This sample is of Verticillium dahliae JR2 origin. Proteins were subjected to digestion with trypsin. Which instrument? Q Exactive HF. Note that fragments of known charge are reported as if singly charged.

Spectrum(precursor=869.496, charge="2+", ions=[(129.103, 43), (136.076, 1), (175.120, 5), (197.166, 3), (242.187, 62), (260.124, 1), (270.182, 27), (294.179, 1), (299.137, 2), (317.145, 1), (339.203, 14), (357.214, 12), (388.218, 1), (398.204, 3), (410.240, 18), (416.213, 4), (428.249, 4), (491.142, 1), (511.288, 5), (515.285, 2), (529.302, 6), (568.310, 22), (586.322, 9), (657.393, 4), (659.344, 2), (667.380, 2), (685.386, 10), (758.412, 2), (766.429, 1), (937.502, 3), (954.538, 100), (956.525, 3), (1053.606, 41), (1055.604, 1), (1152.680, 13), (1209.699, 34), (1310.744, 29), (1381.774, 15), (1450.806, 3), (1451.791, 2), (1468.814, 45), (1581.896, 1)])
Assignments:
y1 +R: 175.120
y5: 659.344
y6 +V: 758.412
y8 +PV: 954.538
y9 +V: 1053.606
y10 +V: 1152.680
y11 +G: 1209.699
y12 +T: 1310.744
y13 +A: 1381.774
y14 +S: 1468.814
y15 +I: 1581.896
b2 +[Carbamidomethyl]-VI: 270.182
b3 +S: 357.214
b4 +A: 428.249
b5 +T: 529.302
b6 +G: 586.322
b7 +V: 685.386
y8-NH3: 937.502
y14-H2O: 1450.806
y14-NH3: 1451.791
b3-H2O: 339.203
b4-H2O: 410.240
b5-H2O: 511.288
b6-H2O: 568.310
b7-H2O: 667.380
a1: 129.103
a2: 242.187
a7: 657.393
int. SAT: 260.124
int. SATG: 317.145
First choice: [Carbamidomethyl]-VISATGVVPVVNQIER 0.65